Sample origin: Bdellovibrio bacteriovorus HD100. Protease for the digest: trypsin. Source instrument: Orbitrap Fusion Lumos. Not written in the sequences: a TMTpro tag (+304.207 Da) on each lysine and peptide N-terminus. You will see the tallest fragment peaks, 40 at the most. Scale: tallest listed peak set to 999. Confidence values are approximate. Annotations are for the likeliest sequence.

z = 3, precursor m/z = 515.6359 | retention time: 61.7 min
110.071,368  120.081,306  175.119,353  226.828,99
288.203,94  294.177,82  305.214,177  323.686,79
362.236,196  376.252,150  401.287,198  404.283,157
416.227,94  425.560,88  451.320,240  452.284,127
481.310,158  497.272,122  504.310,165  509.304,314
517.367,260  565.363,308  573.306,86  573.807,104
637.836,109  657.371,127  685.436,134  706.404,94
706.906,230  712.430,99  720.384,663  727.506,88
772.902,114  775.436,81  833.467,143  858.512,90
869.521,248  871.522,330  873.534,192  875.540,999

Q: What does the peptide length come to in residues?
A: 8 residues.

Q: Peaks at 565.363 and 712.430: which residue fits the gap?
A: The gap is 147.067, which matches phenylalanine (F), residue mass 147.068.

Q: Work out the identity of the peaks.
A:
- 451.320: y1
- 565.363: y2
- 712.430: y3
- 376.252: b1
- 504.310: b2
- 720.384: b4
- 833.467: b5
- 120.081: imm(F)
- 305.214: tag ion

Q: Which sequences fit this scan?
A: AQTDLFNK - 0.99

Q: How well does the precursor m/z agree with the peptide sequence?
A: From the calculated m/z, 515.6358, an error of +0.2 ppm follows.

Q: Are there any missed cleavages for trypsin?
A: There are none.

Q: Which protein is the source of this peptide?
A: Uncharacterized protein (Bd1797, Q6MM47), residues 428 to 435.